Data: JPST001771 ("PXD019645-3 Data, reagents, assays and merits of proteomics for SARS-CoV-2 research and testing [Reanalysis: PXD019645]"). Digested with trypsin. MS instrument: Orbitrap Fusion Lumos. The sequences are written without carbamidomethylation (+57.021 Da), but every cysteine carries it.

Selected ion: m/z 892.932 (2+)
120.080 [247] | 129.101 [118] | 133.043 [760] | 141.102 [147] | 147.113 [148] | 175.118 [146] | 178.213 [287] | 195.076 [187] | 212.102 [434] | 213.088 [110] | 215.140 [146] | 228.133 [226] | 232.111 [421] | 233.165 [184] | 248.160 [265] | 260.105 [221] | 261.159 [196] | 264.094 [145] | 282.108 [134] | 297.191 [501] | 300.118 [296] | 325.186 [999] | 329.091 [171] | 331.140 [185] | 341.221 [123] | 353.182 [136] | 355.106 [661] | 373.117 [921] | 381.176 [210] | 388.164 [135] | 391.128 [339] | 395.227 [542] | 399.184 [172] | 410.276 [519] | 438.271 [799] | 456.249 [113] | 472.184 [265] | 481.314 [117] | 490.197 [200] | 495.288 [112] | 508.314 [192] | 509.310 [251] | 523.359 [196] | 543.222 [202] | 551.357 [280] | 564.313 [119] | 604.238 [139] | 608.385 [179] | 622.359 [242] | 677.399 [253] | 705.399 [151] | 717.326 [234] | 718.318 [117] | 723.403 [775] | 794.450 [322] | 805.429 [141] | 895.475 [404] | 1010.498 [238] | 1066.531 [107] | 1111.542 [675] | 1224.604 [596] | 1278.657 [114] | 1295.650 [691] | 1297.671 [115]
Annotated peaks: imm. F at 120.080, y1-H2O at 129.101, imm. C(cam) at 133.043, y1 at 147.113, b2-H2O at 213.088, y2 at 248.160, CVA internal at 331.140, b3-H2O at 373.117, CLN internal at 388.164, b3 at 391.128, y3 at 395.227, b4-H2O at 472.184, b4 at 490.197, y4 at 508.314, b5-H2O at 543.222, y5 at 622.359, y7 at 895.475, y8 at 1010.498, y9 at 1111.542, y11-NH3 at 1278.657, y11 at 1295.650
Potential peptides:
1. ETCVALTDCLNLFTK	near certain
Mods: only the fixed ones; Elemental formula: C76H125N19O26S2; Matched intensity: 37%; Bonds covered: 10 of 14; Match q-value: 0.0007; Measured neutral mass: 1783.849 Da